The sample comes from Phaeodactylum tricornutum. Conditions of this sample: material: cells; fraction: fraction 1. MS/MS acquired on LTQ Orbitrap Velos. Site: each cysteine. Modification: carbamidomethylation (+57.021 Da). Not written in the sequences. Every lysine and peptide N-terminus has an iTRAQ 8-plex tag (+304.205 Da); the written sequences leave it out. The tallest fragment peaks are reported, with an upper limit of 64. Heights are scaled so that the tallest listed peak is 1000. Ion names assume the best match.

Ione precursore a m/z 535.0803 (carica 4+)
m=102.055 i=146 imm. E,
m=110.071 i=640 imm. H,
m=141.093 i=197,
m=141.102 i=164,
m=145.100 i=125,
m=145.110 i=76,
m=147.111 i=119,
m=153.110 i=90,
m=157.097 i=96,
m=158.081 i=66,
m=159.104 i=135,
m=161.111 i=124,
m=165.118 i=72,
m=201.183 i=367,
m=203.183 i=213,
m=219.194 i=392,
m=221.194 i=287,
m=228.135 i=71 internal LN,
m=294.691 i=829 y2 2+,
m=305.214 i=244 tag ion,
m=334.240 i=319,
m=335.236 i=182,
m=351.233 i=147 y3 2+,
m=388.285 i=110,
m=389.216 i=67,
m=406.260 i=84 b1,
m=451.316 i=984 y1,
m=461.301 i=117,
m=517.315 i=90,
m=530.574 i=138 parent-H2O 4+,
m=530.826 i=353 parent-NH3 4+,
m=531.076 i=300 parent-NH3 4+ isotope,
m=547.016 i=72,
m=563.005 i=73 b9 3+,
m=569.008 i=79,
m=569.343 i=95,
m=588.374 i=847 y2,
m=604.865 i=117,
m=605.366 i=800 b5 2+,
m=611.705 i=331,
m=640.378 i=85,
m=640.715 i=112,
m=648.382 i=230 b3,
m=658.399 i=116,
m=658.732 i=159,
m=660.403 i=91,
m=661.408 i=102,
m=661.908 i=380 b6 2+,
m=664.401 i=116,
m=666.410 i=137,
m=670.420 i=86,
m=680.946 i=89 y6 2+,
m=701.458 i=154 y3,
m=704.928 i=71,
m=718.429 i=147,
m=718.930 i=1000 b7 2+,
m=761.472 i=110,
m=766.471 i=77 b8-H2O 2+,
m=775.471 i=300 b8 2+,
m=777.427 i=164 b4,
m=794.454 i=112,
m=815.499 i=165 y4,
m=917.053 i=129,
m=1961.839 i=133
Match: TELEKLNLHK [near certain, 99%]
Monoisotopic mass: 2136.3035 Da
Cleavages seen: 8 of 9